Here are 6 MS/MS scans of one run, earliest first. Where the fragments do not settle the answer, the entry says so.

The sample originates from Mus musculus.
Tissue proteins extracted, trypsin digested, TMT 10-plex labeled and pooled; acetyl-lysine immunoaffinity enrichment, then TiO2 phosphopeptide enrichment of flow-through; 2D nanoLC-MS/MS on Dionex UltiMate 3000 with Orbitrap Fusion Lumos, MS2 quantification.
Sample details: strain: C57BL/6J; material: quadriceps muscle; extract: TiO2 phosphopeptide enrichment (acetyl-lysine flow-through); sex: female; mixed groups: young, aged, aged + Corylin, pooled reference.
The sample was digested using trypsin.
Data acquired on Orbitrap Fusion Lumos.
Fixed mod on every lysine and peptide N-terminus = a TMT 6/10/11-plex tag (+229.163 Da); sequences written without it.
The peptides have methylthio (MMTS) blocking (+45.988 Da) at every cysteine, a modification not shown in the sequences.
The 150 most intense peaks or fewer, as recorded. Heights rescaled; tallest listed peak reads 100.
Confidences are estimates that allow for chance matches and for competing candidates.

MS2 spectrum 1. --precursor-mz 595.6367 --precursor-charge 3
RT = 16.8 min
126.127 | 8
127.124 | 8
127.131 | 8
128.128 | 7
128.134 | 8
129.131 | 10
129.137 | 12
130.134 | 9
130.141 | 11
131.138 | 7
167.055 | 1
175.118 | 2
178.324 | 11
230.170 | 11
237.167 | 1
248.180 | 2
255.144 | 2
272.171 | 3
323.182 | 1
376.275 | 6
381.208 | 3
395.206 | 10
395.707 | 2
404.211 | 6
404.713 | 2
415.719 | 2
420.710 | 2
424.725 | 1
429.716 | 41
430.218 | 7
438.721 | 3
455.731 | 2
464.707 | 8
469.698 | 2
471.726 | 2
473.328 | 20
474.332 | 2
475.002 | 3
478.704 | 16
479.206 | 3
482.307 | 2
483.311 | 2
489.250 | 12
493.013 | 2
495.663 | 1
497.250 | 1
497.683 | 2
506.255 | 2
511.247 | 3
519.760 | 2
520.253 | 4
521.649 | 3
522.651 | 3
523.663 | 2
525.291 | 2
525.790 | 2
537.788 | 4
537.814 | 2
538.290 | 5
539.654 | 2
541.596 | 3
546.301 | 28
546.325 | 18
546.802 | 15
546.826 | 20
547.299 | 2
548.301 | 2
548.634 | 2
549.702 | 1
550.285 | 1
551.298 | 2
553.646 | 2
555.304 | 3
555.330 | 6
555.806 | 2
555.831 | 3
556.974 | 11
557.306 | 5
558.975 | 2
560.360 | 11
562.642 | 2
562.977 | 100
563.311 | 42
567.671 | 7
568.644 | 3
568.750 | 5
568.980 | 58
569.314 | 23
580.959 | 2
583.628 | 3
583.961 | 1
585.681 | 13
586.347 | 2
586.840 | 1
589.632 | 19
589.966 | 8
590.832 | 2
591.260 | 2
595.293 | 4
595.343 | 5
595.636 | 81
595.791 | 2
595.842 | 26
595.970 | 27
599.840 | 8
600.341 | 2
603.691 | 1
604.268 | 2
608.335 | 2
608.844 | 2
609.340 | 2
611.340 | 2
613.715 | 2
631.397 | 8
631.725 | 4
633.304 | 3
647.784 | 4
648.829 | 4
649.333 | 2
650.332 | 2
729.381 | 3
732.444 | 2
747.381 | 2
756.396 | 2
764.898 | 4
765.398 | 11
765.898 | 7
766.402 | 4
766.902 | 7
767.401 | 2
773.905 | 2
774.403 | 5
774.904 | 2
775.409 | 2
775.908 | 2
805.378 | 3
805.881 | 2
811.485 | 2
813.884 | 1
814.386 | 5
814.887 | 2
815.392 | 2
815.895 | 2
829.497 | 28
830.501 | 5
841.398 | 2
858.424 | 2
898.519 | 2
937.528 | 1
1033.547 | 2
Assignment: GSDGSRS(+79.97)PTASPK [secure, 99%]
Backbone bonds with an ion: 9 of 12
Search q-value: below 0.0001
Order taken from the database: G1-D3, G4-S5
Assigned peaks: 562.977 p-H3PO4+++, 595.636 p+++, 563.311 p-H3PO4+++ iso1, 429.716 b7-H3PO4++, 829.497 y6, 595.970 p+++ iso1, 473.328 y2, 589.632 p-H2O+++, 478.704 b7++, 489.250 b3, 129.137 tag reporter, 130.141 tag reporter, 230.170 whole tag, 560.360 y3, 395.206 b6++, 129.131 tag reporter, 130.134 tag reporter, 631.397 y4, 127.124 tag reporter, 128.134 tag reporter, 126.127 tag reporter, 599.840 y10-H3PO4++, 589.966 p-H2O+++ iso1, 127.131 tag reporter, 430.218 b7-H3PO4++ iso1, 131.138 tag reporter, 128.128 tag reporter, 376.275 y1, 830.501 y6 iso1, 568.750 b9-H2O++, 647.784 b11-H2O++, 648.829 y10++, 633.304 b5, 272.171 y3-NH3++, 479.206 b7++ iso1, 732.444 y5, 898.519 y7-H3PO4, 600.341 y10-H3PO4++ iso1, 474.332 y2 iso1, 811.485 y6-H2O, 604.268 b10-H2O++, 649.333 y10++ iso1, 858.424 b7-H3PO4, 469.698 b7-H2O++, 395.707 b6++ iso1, 237.167 y2++

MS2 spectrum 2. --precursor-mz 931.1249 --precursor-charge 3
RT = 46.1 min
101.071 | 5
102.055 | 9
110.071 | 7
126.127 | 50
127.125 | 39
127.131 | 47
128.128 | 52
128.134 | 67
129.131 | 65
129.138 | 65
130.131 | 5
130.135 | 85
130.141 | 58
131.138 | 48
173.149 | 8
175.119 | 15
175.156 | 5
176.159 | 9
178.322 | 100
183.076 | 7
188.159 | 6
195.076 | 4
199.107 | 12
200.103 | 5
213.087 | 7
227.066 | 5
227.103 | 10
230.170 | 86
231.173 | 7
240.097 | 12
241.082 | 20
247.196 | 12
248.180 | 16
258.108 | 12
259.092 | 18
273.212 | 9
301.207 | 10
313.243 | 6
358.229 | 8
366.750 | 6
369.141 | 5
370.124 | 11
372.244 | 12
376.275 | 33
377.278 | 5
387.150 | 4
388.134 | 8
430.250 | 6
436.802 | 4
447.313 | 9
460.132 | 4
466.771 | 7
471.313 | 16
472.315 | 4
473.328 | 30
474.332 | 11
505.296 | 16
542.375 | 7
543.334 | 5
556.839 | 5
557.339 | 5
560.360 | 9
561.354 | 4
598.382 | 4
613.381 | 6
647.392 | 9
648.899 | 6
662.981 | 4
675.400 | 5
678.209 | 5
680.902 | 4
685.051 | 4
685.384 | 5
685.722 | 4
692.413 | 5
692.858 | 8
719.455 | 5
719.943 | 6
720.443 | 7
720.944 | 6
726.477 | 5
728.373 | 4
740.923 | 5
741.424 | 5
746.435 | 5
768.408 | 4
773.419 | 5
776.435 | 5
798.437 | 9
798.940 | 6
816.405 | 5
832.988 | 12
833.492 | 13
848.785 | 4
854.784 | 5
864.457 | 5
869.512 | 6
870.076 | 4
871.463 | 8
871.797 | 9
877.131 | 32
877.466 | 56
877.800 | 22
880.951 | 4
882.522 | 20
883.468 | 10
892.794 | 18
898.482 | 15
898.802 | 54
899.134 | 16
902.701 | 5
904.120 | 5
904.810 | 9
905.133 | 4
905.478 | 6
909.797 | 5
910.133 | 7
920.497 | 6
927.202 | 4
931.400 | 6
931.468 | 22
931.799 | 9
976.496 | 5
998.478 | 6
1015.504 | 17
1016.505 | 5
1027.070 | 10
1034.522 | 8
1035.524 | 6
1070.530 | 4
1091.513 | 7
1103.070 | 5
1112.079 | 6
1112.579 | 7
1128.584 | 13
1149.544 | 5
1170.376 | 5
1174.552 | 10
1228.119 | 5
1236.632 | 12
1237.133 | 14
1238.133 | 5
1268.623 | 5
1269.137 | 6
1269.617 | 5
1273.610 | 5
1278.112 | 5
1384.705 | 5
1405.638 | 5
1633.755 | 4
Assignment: AEIKEM(+15.99)LAS(+79.97)DDEEESSPK [probable, 90%]
Backbone bonds with an ion: 12 of 17
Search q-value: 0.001
Order taken from the database: K4-A8, S9-D10
Assigned peaks: 230.170 whole tag, 130.135 tag reporter, 128.134 tag reporter, 129.131 tag reporter, 129.138 tag reporter, 130.141 tag reporter, 128.128 tag reporter, 126.127 tag reporter, 131.138 tag reporter, 127.131 tag reporter, 127.125 tag reporter, 376.275 y1, 473.328 y2, 474.332 y2 iso1, 301.207 b1, 102.055 imm E, 273.212 a1, 560.360 y3, 647.392 y4, 1034.522 y7, 231.173 whole tag iso1, 905.478 y6, 430.250 b2, 1035.524 y7 iso1, 543.334 b3, 1149.544 y8, 776.435 y5, 130.131 tag reporter, 377.278 y1 iso1, 680.902 b8++

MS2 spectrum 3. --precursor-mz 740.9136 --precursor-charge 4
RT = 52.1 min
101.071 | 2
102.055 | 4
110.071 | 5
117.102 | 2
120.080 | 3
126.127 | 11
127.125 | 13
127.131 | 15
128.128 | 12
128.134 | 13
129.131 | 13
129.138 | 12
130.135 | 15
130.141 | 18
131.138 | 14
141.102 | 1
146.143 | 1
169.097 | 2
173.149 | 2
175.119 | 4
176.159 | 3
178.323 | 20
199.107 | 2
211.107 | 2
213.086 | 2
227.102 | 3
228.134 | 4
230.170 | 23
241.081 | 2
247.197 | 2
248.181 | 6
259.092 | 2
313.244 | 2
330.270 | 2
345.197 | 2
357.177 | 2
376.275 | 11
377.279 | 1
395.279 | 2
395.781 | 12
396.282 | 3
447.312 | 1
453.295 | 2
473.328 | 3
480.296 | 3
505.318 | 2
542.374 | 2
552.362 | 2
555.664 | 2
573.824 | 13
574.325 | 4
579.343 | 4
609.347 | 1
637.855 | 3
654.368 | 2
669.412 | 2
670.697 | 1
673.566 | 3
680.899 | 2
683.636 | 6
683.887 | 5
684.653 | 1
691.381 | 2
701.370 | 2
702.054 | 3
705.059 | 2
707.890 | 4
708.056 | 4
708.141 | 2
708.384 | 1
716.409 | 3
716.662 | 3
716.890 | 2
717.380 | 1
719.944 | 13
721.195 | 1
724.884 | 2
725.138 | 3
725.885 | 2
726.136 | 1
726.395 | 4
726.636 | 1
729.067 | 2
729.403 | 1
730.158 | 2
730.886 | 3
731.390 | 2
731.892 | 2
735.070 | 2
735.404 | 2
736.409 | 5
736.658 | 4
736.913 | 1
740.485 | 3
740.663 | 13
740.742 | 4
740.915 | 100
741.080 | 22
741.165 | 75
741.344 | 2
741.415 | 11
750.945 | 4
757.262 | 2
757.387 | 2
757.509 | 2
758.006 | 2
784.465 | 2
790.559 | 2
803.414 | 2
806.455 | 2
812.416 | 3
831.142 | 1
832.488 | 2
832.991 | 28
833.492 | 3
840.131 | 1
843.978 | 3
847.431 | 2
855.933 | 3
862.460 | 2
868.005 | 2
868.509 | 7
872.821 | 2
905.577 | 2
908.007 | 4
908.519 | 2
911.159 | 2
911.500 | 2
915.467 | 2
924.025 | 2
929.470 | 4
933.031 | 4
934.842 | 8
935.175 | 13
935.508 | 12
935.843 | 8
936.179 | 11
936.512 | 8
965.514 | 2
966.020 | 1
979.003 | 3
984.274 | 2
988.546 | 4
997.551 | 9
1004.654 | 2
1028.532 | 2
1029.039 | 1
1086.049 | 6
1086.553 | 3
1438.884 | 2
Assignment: DVTKEDQGEYSFVVDGKK [secure, 99%]
Backbone bonds with an ion: 12 of 17
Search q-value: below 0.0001
Order taken from the database: V2-E5, G8-E9, G16-K17
Assigned peaks: 740.915 p++++, 741.165 p++++ iso1, 230.170 whole tag, 130.141 tag reporter, 130.135 tag reporter, 127.131 tag reporter, 131.138 tag reporter, 127.125 tag reporter, 129.131 tag reporter, 573.824 b6++, 128.134 tag reporter, 128.128 tag reporter, 395.781 y3++, 129.138 tag reporter, 741.415 p++++ iso2, 126.127 tag reporter, 376.275 y1, 1086.049 b15++, 736.409 p-H2O++++, 908.007 y12++, 736.658 p-NH3++++, 929.470 b12++, 750.945 y9++, 574.325 b6++ iso1, 102.055 imm E, 855.933 b11++, 843.978 y11++, 120.080 imm F, 396.282 y3++ iso1, 812.416 b10++, 979.003 b13++, 730.886 b9++, 1086.553 b15++ iso1, 637.855 b7++, 1004.654 y5, 669.412 y8++, 790.559 y3, 872.821 y17+++, 345.197 b1, 731.892 b9++ iso2, 965.514 y13++, 453.295 y4++, 905.577 y4, 101.071 imm Q, 731.390 b9++ iso1, 862.460 b17+++, 552.362 y6++, 806.455 y10-H2O++, 803.414 b10-H2O++, 1028.532 b14++, 736.913 p-NH3++++ iso1, 377.279 y1 iso1, 1029.039 b14++ iso1, 966.020 y13++ iso1

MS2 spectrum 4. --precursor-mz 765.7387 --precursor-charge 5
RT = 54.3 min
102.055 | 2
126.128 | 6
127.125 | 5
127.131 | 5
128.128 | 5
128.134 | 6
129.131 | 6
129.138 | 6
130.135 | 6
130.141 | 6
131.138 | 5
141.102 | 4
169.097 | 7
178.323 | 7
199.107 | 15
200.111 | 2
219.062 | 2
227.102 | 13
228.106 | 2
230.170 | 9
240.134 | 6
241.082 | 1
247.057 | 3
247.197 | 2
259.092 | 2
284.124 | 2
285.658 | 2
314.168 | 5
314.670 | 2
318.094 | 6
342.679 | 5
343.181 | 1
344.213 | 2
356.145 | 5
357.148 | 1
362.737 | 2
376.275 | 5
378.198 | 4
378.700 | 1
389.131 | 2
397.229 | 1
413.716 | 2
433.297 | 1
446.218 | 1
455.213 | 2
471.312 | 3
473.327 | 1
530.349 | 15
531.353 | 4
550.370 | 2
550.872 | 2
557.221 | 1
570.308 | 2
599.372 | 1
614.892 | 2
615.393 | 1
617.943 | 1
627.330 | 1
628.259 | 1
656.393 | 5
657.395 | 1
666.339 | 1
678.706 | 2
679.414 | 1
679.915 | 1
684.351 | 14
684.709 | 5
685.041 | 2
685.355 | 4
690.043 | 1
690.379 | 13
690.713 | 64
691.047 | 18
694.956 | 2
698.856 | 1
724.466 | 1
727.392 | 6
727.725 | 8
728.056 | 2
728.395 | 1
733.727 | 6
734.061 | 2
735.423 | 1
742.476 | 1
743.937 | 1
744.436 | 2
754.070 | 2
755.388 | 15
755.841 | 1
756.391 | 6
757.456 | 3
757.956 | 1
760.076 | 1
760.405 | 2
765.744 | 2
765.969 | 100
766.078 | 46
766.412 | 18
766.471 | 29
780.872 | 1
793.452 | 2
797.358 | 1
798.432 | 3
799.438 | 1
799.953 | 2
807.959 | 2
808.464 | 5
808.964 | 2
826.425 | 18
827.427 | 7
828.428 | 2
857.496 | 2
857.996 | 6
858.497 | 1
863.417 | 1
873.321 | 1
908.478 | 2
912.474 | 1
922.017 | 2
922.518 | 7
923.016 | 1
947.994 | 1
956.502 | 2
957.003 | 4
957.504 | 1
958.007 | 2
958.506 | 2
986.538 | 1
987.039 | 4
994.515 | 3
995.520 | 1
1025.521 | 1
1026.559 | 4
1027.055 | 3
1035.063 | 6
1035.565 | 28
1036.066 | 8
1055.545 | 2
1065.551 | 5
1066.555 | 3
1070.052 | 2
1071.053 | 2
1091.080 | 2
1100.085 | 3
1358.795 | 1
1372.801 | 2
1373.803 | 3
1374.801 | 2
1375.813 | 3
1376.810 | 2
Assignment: GGPEGGAAPAAPCAAGSGPADTEM(+15.99)EEVFDHGS(+79.97)PGK [secure, 99%]
Backbone bonds with an ion: 13 of 34
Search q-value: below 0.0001
Order taken from the database: G1-G2, P3-E4, P9-A10, P12-M24, E25-D29, H30-S32
Assigned peaks: 826.425 b8, 755.388 b7, 530.349 y3, 684.351 b6, 230.170 whole tag, 827.427 b8 iso1, 756.391 b7 iso1, 727.392 a7, 130.141 tag reporter, 129.131 tag reporter, 128.134 tag reporter, 129.138 tag reporter, 126.128 tag reporter, 240.134 int AAP, 318.094 int APC, 130.135 tag reporter, 131.138 tag reporter, 376.275 y1, 127.131 tag reporter, 1065.551 b11, 128.128 tag reporter, 127.125 tag reporter, 656.393 y5-H3PO4, 685.355 b6 iso1, 531.353 y3 iso1, 798.432 a8, 994.515 b10, 1066.555 b11 iso1, 570.308 b4, 344.213 b2, 389.131 int AAPC, 1055.545 y8-H3PO4, 102.055 imm E, 793.452 y6-H3PO4, 908.478 y7-H3PO4, 284.124 int GPE, 828.428 b8 iso2, 728.395 a7 iso1, 446.218 y6++, 799.438 a8 iso1, 397.229 y6-H3PO4++, 433.297 y2, 599.372 y4-H3PO4, 627.330 b5, 557.221 int PAAPCA, 657.395 y5-H3PO4 iso1, 666.339 b6-H2O, 995.520 b10 iso1, 755.841 y11++

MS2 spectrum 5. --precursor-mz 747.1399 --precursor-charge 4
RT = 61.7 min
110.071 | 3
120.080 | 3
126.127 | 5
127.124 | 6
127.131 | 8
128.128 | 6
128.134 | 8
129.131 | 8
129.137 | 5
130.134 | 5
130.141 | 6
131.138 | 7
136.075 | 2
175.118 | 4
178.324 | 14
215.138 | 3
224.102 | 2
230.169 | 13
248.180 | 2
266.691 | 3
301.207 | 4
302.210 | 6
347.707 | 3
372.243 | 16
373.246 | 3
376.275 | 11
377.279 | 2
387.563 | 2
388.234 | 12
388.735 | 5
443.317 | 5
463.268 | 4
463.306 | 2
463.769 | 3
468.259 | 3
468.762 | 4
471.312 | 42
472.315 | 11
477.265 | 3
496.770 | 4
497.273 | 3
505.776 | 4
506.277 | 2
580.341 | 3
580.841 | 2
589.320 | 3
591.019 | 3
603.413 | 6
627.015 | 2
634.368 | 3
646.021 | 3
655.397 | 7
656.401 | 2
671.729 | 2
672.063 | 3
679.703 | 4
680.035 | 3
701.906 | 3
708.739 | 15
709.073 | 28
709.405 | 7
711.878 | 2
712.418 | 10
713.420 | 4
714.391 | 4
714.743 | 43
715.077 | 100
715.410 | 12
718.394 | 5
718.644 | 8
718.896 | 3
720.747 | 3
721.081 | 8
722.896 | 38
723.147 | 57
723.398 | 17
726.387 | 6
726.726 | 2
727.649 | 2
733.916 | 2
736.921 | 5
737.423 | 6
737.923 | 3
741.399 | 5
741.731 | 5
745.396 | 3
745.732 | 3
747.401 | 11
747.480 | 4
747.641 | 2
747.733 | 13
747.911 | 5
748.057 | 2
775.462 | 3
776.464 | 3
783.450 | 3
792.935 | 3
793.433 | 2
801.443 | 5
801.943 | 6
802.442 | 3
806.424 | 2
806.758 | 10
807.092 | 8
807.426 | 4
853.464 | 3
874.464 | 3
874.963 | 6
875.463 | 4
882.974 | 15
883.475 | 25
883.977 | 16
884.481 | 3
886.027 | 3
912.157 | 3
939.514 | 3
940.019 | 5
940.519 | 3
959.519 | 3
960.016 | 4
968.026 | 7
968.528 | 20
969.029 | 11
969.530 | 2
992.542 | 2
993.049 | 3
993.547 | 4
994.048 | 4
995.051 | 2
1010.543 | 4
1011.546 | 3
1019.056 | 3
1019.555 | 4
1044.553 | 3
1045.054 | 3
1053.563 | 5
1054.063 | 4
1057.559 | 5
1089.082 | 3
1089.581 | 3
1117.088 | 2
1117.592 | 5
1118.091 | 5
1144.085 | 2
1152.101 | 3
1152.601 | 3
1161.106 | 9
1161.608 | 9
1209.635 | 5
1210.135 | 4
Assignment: AAVPSGAS(+79.97)TGIYEALELRDGDKAR [favoured, 65%] or AAVPSGAST(+79.97)GIYEALELRDGDKAR [outside chance, 35%]
Same sequence; the site is what is uncertain.
Assigned peaks (best match): 471.312 b3, 883.475 y13++ iso1, 372.243 b2, 883.977 y13++ iso2, 882.974 y13++, 230.169 whole tag, 388.234 y5++, 472.315 b3 iso1, 712.418 b6, 129.131 tag reporter, 128.134 tag reporter, 127.131 tag reporter, 655.397 b5, 131.138 tag reporter, 968.026 y15++, 603.413 y3, 737.423 y11++ iso1, 128.128 tag reporter, 801.943 y12++ iso1, 127.124 tag reporter, 130.141 tag reporter, 302.210 y3++, 874.963 y13-NH3++ iso1, 129.137 tag reporter, 126.127 tag reporter, 801.443 y12++, 130.134 tag reporter, 1117.592 y19-H3PO4++ iso1, 1118.091 y19-H3PO4++ iso2, 443.317 a3, 940.019 y14++ iso1, 388.735 y5++ iso1, 736.921 y11++, 713.420 b6 iso1, 301.207 b1, 960.016 y15-NH3++ iso1, 1010.543 b10-H3PO4, 875.463 y13-NH3++ iso2, 175.118 y1, 940.519 y14++ iso2, 775.462 y5, 874.464 y13-NH3++, 959.519 y15-NH3++, 783.450 b7, 884.481 y13++ iso3, 1011.546 b10-H3PO4 iso1, 792.935 y12-NH3++, 580.341 y8++, 802.442 y12++ iso2, 939.514 y14++, 737.923 y11++ iso2, 776.464 y5 iso1, 373.246 b2 iso1, 580.841 y8++ iso1, 793.433 y12-NH3++ iso1, 136.075 imm Y, 656.401 b5 iso1, 1117.088 y19-H3PO4++

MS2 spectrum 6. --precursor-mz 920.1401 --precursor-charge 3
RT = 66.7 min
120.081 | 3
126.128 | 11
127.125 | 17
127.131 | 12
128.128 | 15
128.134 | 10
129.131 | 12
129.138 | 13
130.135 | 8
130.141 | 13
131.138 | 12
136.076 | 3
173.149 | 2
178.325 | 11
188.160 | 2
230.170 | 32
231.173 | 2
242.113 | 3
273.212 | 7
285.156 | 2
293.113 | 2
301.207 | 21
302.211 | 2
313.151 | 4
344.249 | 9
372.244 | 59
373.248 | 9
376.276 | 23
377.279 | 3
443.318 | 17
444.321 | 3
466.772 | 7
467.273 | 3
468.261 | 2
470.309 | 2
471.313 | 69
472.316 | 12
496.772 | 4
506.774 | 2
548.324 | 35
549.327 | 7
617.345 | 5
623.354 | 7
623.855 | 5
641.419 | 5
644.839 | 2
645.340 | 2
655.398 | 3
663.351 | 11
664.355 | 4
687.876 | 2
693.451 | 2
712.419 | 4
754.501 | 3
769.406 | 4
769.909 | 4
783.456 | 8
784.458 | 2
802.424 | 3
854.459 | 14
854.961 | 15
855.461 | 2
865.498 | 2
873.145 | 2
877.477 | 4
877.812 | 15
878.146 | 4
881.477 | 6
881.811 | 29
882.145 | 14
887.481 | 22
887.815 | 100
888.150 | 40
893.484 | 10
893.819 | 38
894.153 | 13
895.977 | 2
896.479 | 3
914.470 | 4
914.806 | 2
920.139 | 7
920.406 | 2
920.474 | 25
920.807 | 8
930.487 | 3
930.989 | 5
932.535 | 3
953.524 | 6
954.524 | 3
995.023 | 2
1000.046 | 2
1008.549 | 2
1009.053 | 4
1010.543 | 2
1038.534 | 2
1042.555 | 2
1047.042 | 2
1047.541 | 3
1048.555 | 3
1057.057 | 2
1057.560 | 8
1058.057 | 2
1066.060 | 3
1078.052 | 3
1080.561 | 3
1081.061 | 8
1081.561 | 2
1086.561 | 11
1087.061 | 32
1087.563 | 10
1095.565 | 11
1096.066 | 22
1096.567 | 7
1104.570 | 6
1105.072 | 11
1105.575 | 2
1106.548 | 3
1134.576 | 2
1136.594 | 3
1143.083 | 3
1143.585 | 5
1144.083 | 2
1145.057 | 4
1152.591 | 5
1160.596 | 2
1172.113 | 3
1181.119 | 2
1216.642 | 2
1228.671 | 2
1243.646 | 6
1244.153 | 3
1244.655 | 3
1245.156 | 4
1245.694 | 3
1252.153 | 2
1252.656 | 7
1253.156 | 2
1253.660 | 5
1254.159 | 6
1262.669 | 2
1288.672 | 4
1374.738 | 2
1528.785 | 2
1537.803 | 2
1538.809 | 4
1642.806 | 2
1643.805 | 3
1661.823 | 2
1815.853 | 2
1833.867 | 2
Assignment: AAVPSGAST(+79.97)GIYEALELRDGDK [probable, 85%] or AAVPSGAS(+79.97)TGIYEALELRDGDK [outside chance, 15%]
Same sequence; the site is what is uncertain.
Backbone bonds with an ion: 14 of 21
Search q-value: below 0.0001
Order taken from the database: P4-S5, S8-T9, G10-I11, A14-E16, L17-R18, G20-D21
Assigned peaks (best match): 471.313 b3, 372.244 b2, 548.324 y3, 230.170 whole tag, 376.276 y1, 1096.066 y19-H3PO4++ iso1, 887.481 p-H3PO4+++, 301.207 b1, 127.125 tag reporter, 443.318 a3, 128.128 tag reporter, 854.961 y13++ iso1, 854.459 y13++, 129.138 tag reporter, 130.141 tag reporter, 129.131 tag reporter, 472.316 b3 iso1, 127.131 tag reporter, 131.138 tag reporter, 126.128 tag reporter, 1095.565 y19-H3PO4++, 663.351 y4, 128.134 tag reporter, 373.248 b2 iso1, 344.249 a2, 130.135 tag reporter, 783.456 b7, 273.212 a1, 920.139 p+++, 466.772 y6++, 549.327 y3 iso1, 623.354 y9++, 1096.567 y19-H3PO4++ iso2, 953.524 b9-H3PO4, 1143.585 b21-H3PO4++ iso1, 623.855 y9++ iso1, 313.151 int PSGA, 914.470 p-NH3+++, 712.419 b6, 769.406 y11++, 1538.809 y11 iso1, 664.355 y4 iso1, 769.909 y11++ iso1, 444.321 a3 iso1, 655.398 b5, 242.113 int PSG, 467.273 y6++ iso1, 1245.694 y9, 896.479 y14-H3PO4++ iso1, 802.424 y5-NH3, 932.535 y6, 1143.083 b21-H3PO4++, 954.524 b9-H3PO4 iso1, 1047.541 y18-H3PO4++ iso1, 377.279 y1 iso1, 136.076 imm Y, 914.806 p-NH3+++ iso1, 784.458 b7 iso1, 1537.803 y11, 855.461 y13++ iso2, 302.211 b1 iso1, 687.876 y10++, 1010.543 b10-H3PO4, 1374.738 y10, 895.977 y14-H3PO4++, 293.113 int YE, 231.173 whole tag iso1, 645.340 y4-H2O, 1057.057 b19-H3PO4++, 1228.671 y9-NH3, 1144.083 b21-H3PO4++ iso2, 1047.042 y18-H3PO4++